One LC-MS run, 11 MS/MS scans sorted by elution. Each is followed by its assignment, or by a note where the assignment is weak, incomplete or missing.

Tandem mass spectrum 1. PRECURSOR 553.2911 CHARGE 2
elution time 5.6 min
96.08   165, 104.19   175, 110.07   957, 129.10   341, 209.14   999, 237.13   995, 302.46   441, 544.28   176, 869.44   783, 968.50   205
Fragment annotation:
y7: 869.44
y8 +V: 968.50
b2 +HV: 237.13
y1-H2O: 129.10
a2: 209.14
precursor-H2O^2: 544.28
Imm-H: 110.07
Top candidate: HVINQHTEK
ID confidence: highly likely, 90%
Modifications: none | Formula: C47H76N16O15 | Intensity explained: 85% | Order taken from the database: I3-K9

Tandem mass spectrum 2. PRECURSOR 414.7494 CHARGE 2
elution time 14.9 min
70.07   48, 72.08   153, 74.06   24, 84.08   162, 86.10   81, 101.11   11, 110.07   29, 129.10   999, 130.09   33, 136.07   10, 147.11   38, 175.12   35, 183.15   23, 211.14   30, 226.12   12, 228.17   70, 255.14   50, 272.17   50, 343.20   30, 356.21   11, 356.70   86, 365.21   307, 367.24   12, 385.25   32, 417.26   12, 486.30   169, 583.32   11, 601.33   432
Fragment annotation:
y1 +R: 175.12
y2 +P: 272.17
y3 +L: 385.25
y4 +T: 486.30
y5 +D: 601.33
y6^2 +K: 365.21
b2 +VK: 228.17
b3 +D: 343.20
y2-NH3: 255.14
y3-H2O: 367.24
y5-H2O: 583.32
y6-H2O^2: 356.21
y6-NH3^2: 356.70
b2-NH3: 211.14
Imm-P: 70.07
Imm-V: 72.08
Imm-T: 74.06
Imm-K-NH3: 84.08
Imm-L/I: 86.10
Imm-K: 101.11
Top candidate: VKDTLPR
ID confidence: almost certain, 99%
Modifications: none | Formula: C36H65N11O11 | Intensity explained: 61% | Order taken from the database: none

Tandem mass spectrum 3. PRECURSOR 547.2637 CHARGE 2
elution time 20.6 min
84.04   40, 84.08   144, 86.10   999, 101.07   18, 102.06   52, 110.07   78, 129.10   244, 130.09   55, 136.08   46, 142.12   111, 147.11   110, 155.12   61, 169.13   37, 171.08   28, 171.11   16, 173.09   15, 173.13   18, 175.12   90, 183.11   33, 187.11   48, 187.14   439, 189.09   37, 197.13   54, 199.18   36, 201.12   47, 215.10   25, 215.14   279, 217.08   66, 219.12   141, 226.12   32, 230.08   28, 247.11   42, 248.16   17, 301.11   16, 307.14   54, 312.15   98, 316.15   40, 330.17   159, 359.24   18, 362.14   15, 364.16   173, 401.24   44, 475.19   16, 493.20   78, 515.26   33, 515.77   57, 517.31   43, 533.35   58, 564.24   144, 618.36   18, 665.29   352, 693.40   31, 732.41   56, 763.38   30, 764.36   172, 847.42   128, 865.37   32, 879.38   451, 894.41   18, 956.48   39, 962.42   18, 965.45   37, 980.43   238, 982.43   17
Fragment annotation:
y1 +K: 147.11
y2 +C[Carbamidomethyl]: 307.14
y3 +G: 364.16
y4 +E: 493.20
y5 +A: 564.24
y6 +T: 665.29
y7 +V: 764.36
y8 +D: 879.38
y9 +T: 980.43
b2 +IT: 215.14
b3 +D: 330.17
y1-H2O: 129.10
y1-NH3: 130.09
y4-H2O: 475.19
y9-H2O: 962.42
b2-H2O: 197.13
b3-H2O: 312.15
a2: 187.14
int. TA: 173.09
int. VT-CO: 173.13
int. VT-H2O: 183.11
int. DV-CO: 187.11
int. TD-CO: 189.09
int. VT: 201.12
int. DV: 215.10
int. TD: 217.08
int. TDV: 316.15
Imm-E-H2O: 84.04
Imm-K-NH3: 84.08
Imm-L/I: 86.10
Imm-E: 102.06
Top candidate: ITDVTAEGC[Carbamidomethyl]K
ID confidence: almost certain, 99%
Modifications: carbamidomethylation on C9 | Formula: C44H76N12O18S | Intensity explained: 76% | Order taken from the database: none
Further peaks fit a co-eluting peptide: M[Oxidation]VDNTSAIAR/2 at m/z 547.27, with y1 175.12, b2 247.11, y3 359.24, b3 362.14, y5 517.31, y6 618.36, y8 847.42

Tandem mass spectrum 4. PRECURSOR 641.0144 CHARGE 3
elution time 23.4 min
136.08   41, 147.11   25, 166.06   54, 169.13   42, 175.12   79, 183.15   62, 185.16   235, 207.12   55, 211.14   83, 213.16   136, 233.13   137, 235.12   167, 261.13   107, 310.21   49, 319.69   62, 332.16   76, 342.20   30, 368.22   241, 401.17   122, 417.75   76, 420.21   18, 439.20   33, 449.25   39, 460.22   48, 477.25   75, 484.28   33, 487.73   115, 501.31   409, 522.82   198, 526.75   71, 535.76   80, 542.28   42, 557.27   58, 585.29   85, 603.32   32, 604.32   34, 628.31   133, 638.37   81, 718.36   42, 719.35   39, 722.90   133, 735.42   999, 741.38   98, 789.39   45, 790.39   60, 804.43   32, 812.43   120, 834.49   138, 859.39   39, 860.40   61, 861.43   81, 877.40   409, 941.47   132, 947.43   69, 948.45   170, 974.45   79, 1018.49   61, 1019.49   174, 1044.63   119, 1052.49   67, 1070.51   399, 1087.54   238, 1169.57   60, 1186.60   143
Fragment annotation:
y1 +R: 175.12
y4 +PTK: 501.31
y5 +H: 638.37
y5^2: 319.69
y6 +P: 735.42
y6^2: 368.22
y7 +V: 834.49
y7^2: 417.75
y9 +PI: 1044.63
y9^2: 522.82
y13^2: 722.90
y14^2 +Y: 804.43
b4: 477.25
b8: 877.40
b8^2: 439.20
b9 +P: 974.45
b9^2: 487.73
b10 +I: 1087.54
b11 +V: 1186.60
y4-NH3: 484.28
b4-NH3: 460.22
b5-NH3: 557.27
b8-H2O: 859.39
b10-NH3: 1070.51
b10-NH3^2: 535.76
b11-NH3^2: 585.29
a4: 449.25
int. PI-CO: 183.15
int. PH-CO: 207.12
int. PI: 211.14
int. PH: 235.12
int. PIV: 310.21
int. PTSD: 401.17
Imm-Y: 136.08
Top candidate: KANYPTSDPIVPHPTKR
ID confidence: almost certain, 99%
Modifications: none | Formula: C86H137N25O25 | Intensity explained: 67% | Protein: Large ribosomal subunit protein eL6 (A0A7M7QWL5) | Order taken from the database: K1-N3, P5-D8, P14-K16
Further peaks fit a co-eluting peptide: IVEEAIAHEGSK/2 at m/z 641.84, with y1 147.11, b2 213.16, b3 342.20, y4 420.21, b5 542.28, y6 628.31, y7 741.38, y8 812.43, y9 941.47

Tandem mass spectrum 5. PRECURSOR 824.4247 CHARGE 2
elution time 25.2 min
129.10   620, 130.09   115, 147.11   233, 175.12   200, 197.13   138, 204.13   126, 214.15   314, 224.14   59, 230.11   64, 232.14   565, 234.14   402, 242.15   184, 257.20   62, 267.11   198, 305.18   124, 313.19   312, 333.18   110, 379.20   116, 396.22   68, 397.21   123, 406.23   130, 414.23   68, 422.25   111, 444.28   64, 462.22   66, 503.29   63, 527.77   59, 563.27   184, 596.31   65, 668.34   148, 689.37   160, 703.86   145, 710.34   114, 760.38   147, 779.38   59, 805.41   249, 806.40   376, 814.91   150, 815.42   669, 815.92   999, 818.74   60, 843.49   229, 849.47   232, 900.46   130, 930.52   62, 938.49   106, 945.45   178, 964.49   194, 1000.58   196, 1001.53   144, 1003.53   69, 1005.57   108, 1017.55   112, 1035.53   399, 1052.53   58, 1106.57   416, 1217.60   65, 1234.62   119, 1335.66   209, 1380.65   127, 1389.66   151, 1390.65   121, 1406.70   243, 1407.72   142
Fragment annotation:
y1 +K: 147.11
y2 +S: 234.14
y3 +A: 305.18
y4 +T: 406.23
y8: 849.47
y9 +D: 964.49
y10 +A: 1035.53
y11 +A: 1106.57
y12 +Q: 1234.62
y13 +T: 1335.66
y13^2: 668.34
y14 +A: 1406.70
y14^2: 703.86
b2 +QL: 242.15
b3 +A: 313.19
b4 +T: 414.23
y1-H2O: 129.10
y1-NH3: 130.09
y12-NH3: 1217.60
y14-NH3: 1389.66
b2-H2O: 224.14
b4-H2O: 396.22
b4-NH3: 397.21
b6-NH3: 596.31
a2: 214.15
precursor-H2O^2: 815.42
precursor-NH3^2: 815.92
int. TQ: 230.11
Top candidate: QLATQAADSKDLTASK
ID confidence: highly likely, 90%
Modifications: none | Formula: C68H118N20O27 | Intensity explained: 57% | Order taken from the database: Q1-L2, S9-L12

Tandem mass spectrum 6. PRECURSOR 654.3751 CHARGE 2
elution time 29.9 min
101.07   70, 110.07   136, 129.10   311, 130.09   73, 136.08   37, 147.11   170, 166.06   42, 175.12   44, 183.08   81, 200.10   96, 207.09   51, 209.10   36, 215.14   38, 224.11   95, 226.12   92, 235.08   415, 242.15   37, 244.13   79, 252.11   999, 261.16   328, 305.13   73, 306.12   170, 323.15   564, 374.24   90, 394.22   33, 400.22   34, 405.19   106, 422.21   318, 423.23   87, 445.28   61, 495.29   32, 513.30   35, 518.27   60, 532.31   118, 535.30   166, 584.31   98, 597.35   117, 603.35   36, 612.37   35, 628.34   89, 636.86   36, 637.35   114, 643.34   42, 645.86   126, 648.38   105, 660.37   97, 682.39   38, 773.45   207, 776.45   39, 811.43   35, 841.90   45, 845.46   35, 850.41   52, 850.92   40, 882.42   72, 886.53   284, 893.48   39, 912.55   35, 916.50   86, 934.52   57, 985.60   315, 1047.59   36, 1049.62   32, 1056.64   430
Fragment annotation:
y1 +K: 147.11
y2 +N: 261.16
y3 +I: 374.24
y4 +A: 445.28
y5 +S: 532.31
y6 +Q: 660.37
y7 +I: 773.45
y8 +I: 886.53
y9 +V: 985.60
y10 +A: 1056.64
y11^2 +H: 597.35
b2 +NH: 252.11
b3 +A: 323.15
b4 +V: 422.21
b5 +I: 535.30
b6 +I: 648.38
b7 +Q: 776.45
b9 +SA: 934.52
b10 +I: 1047.59
y1-H2O: 129.10
y1-NH3: 130.09
y2-NH3: 244.13
y6-NH3: 643.34
b2-NH3: 235.08
b3-H2O: 305.13
b3-NH3: 306.12
b4-NH3: 405.19
b5-NH3: 518.27
b8-H2O: 845.46
b9-H2O: 916.50
a2: 224.11
a4: 394.22
precursor-NH3^2: 645.86
int. HA: 209.10
int. IQ: 242.15
int. IQSA: 400.22
Imm-Q: 101.07
Imm-H: 110.07
Top candidate: NHAVIIQSAINK
ID confidence: almost certain, 99%
Modifications: none | Formula: C57H98N18O17 | Intensity explained: 82% | Protein: Isopropylmalate dehydrogenase-like domain-containing protein (100115918, A0A7M7G1W7) | Order taken from the database: none

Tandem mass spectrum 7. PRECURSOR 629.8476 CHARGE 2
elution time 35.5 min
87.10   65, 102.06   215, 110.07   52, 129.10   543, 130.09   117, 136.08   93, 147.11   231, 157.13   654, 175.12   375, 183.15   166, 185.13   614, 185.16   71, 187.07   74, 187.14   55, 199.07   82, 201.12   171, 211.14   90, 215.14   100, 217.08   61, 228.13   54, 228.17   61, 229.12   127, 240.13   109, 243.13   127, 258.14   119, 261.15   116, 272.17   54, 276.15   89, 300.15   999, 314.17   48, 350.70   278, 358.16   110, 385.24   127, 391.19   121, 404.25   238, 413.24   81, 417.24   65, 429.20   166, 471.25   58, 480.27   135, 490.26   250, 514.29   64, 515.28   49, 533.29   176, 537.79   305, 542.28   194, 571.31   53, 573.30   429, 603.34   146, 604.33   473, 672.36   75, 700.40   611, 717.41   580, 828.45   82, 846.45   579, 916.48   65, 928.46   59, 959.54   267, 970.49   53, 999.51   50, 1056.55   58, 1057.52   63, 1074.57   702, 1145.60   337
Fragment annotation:
y1 +K: 147.11
y2 +E: 276.15
y3 +K: 404.25
y4 +E: 533.29
y5 +A: 604.33
y6 +L: 717.41
y7 +E: 846.45
y8 +L: 959.54
y8^2: 480.27
y9 +D: 1074.57
y9^2: 537.79
y10 +A: 1145.60
y10^2: 573.30
b2 +IA: 185.13
b3 +D: 300.15
b4 +L: 413.24
b5 +E: 542.28
y1-H2O: 129.10
y1-NH3: 130.09
y2-H2O: 258.14
y4-H2O: 515.28
y7-H2O: 828.45
y9-H2O: 1056.55
a2: 157.13
a4: 385.24
a5: 514.29
int. AD: 187.07
int. DL-CO: 201.12
int. LE-CO: 215.14
int. DL: 229.12
int. LE: 243.13
int. ELA: 314.17
int. DLE: 358.16
int. ADLE: 429.20
Imm-E: 102.06
Top candidate: IADLELAEKEK
ID confidence: almost certain, 99%
Modifications: none | Formula: C55H95N13O20 | Intensity explained: 73% | Protein: T-complex protein 1 subunit beta (A0A7M7LNN9) | Order taken from the database: none

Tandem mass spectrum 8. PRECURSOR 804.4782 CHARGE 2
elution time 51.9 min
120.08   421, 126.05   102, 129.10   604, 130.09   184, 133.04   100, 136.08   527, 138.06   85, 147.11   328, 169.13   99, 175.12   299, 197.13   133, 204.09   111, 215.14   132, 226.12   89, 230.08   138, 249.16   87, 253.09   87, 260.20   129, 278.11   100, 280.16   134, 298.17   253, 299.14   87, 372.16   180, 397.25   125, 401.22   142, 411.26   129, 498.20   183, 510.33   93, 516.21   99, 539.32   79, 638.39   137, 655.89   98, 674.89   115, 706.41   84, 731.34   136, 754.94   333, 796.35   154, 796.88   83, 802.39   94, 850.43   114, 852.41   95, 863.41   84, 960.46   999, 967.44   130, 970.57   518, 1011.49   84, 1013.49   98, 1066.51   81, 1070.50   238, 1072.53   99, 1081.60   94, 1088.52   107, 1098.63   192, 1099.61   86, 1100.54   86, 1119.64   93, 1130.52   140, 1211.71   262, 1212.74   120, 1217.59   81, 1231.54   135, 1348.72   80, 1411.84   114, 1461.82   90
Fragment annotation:
y1 +K: 147.11
y2 +I: 260.20
y8: 970.57
y9 +Q: 1098.63
y10 +L: 1211.71
y11^2 +V: 655.89
y12 +T: 1411.84
y12^2: 706.41
y13^2 +P: 754.94
b2 +VP: 197.13
b3 +T: 298.17
b4 +V: 397.25
b5 +L: 510.33
b6 +Q: 638.39
b10: 1119.64
b12^2 +QT: 674.89
b13 +I: 1461.82
y1-H2O: 129.10
y1-NH3: 130.09
y9-NH3: 1081.60
b3-H2O: 280.16
a2: 169.13
int. PTVL: 411.26
int. PTVLQ: 539.32
Top candidate: VPTVLQPLRDQTIK
ID confidence: almost certain, 99%
Modifications: none | Formula: C72H126N20O21 | Intensity explained: 41% | Order taken from the database: P7-D10, Q11-T12

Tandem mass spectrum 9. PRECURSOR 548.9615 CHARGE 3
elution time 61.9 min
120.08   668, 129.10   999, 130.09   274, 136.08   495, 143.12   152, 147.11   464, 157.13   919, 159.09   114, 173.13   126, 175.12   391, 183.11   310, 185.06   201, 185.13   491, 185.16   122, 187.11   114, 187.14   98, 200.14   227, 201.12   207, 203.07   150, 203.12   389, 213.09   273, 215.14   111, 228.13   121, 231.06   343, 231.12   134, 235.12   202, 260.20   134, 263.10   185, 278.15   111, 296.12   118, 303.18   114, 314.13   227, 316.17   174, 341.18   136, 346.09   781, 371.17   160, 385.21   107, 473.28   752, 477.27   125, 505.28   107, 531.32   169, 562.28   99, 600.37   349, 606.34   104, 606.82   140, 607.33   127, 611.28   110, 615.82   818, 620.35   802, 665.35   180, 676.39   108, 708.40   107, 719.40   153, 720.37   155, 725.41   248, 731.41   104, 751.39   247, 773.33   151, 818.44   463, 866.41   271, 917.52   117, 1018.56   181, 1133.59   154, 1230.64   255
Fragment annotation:
y1 +K: 147.11
y2 +L: 260.20
y5 +PDK: 600.37
y6 +M: 731.41
y7 +S: 818.44
y8 +V: 917.52
y9 +T: 1018.56
y10 +D: 1133.59
y11 +P: 1230.64
y11^2: 615.82
y12^2 +V: 665.35
b2 +AL: 185.13
b3 +M: 316.17
y1-H2O: 129.10
y1-NH3: 130.09
y11-H2O^2: 606.82
a2: 157.13
int. PDT-H2O: 296.12
int. PDT: 314.13
int. PDK: 341.18
Top candidate: ALMVPDTVSMPDKLK
ID confidence: almost certain, 99%
Modifications: none | Formula: C72H125N17O22S2 | Intensity explained: 40% | Order taken from the database: A1-L2, P11-K13
Further peaks fit a co-eluting peptide: DDDMFGLQR/2 at m/z 548.74, with y1 175.12, b2 231.06, y2 303.18, b3 346.09, y4 473.28, y5 620.35, y6 751.39, y7 866.41

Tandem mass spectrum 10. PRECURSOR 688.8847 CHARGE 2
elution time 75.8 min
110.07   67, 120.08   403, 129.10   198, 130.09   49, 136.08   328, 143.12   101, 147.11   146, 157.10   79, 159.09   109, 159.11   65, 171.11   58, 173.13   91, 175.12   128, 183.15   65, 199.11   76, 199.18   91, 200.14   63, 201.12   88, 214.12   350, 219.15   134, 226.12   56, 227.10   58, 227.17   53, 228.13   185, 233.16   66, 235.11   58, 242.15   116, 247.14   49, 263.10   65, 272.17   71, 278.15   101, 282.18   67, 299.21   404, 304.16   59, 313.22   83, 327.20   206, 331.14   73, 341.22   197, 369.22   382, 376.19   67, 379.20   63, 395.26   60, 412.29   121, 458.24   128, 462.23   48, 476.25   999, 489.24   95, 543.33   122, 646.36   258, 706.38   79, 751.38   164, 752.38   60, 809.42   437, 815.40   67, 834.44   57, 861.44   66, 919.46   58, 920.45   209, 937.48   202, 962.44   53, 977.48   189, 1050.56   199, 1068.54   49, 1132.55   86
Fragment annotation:
y1 +K: 147.11
y2 +M: 278.15
y3 +T: 379.20
y4 +P: 476.25
y6 +GI: 646.36
y7 +Y: 809.42
y8 +Q: 937.48
y9 +L: 1050.56
b2 +VG: 157.10
b3 +G: 214.12
b4 +L: 327.20
y1-NH3: 130.09
y4-H2O: 458.24
y8-H2O: 919.46
y8-NH3: 920.45
a2: 129.10
a4: 299.21
int. GL-CO: 143.12
int. GL: 171.11
int. PT: 199.11
int. LL-CO: 199.18
int. LL: 227.17
int. GGL: 228.13
int. LQ: 242.15
int. GGLL: 341.22
int. LQYG: 462.23
Imm-Y: 136.08
Top candidate: VGGLLQYGIPTMK
ID confidence: almost certain, 99%
Modifications: none | Formula: C63H105N15O17S | Intensity explained: 59% | Order taken from the database: V1-G2, G8-I9
Further peaks fit a co-eluting peptide: FVGLM[Oxidation]SMIDPPR/2 at m/z 689.85, with y1 175.12, b2 247.14, y2 272.17, b3 304.16, y3 369.22, y7 815.40, y8 962.44, y10 1132.55

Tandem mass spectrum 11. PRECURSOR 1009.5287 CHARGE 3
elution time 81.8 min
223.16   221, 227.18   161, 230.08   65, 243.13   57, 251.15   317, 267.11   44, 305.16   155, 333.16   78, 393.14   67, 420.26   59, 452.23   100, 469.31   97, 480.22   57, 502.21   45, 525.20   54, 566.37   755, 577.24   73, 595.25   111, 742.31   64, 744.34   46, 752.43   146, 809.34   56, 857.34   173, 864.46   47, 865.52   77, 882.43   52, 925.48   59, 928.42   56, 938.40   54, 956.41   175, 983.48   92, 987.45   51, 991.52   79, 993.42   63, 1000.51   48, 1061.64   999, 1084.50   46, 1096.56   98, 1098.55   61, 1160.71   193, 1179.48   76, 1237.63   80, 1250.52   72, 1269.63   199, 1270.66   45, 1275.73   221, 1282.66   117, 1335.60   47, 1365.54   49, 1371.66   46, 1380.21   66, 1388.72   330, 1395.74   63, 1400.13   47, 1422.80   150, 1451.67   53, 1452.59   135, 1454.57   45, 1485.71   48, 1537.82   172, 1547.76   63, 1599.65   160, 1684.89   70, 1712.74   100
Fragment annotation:
y8: 882.43
y9 +T: 983.48
y10 +L: 1096.56
y12 +SV: 1282.66
y13 +L: 1395.74
y25^2: 1388.72
b2 +HL: 251.15
y25-NH3^2: 1380.21
a2: 223.16
Top candidate: HLPSLQELELNDNKLSVLTSESFSGLR
ID confidence: about even, 60%
Further peaks fit a co-eluting peptide: ILESGDLEIENVIFSDAGEYNC[Carbamidomethyl]HASNK/3 at m/z 1008.80, with b2 227.18, y8 993.42, y10 1179.48, y11 1250.52, y14 1599.65, y15 1712.74

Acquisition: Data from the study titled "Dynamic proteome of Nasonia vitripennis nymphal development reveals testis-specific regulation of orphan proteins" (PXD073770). The sample was obtained from Nasonia vitripennis. Peptides were produced with trypsin as the protease. The peptides were measured on Q Exactive HF.